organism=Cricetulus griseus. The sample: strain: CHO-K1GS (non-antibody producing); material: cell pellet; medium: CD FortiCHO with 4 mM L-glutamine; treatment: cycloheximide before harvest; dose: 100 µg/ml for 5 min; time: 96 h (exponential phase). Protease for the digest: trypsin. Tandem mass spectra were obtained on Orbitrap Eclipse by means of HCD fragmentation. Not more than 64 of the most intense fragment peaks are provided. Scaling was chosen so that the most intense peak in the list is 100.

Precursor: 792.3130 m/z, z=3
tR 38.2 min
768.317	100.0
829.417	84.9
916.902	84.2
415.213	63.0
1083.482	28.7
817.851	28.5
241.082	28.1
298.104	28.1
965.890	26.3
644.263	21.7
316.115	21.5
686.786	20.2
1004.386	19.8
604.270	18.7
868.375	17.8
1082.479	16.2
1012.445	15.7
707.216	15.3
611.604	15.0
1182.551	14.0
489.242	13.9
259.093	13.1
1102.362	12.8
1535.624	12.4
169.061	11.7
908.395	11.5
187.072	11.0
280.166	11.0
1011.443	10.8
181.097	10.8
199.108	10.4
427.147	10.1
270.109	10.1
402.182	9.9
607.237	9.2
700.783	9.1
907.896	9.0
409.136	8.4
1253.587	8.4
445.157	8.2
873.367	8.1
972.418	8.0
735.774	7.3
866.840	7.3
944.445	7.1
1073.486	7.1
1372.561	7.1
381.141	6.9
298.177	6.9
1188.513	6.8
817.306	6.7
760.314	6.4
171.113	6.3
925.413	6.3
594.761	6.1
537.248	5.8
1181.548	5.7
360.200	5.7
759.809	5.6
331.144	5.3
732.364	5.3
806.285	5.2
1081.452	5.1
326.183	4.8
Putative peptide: EGEEPTVYS[Phospho]DDEDPKDENAR
Estimated confidence: very high
PTMs: phosphorylation on S9
Formula: C93H140N25O46P
Theoretical neutral mass: 2373.9122 Da
Explained intensity: 70%
Backbone bonds with an ion: 14 of 19
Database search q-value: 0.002
Measured neutral mass: 2373.917 Da
Stretches of unproven order: E1-G2, P5-T6, S9-D10, N18-R20
Assigned peaks: 169.061 is b2-H2O, 171.113 is PT-CO internal, 181.097 is PT-H2O internal, 187.072 is b2, 199.108 is PT internal, 241.082 is EE-H2O internal, 259.093 is EE internal, 280.166 is PTV-H2O internal, 298.104 is b3-H2O, 298.177 is PTV internal, 316.115 is b3, 360.200 is y3, 415.213 is y7^2, 427.147 is b4-H2O, 445.157 is b4, 489.242 is y4, 537.248 is y9^2, 594.761 is y10^2, 604.270 is y5, 686.786 is y12-H3PO4^2, 732.364 is y6, 735.774 is y12^2, 768.317 is y13-H3PO4^2, 817.306 is y13^2, 817.851 is y14-H3PO4^2, 829.417 is y7, 866.840 is y14^2, 868.375 is y15-H3PO4^2, 916.902 is y16-H3PO4^2, 944.445 is y8, 965.890 is y16^2, 1073.486 is y9, 1188.513 is y10, 1372.561 is y12-H3PO4, 1535.624 is y13-H3PO4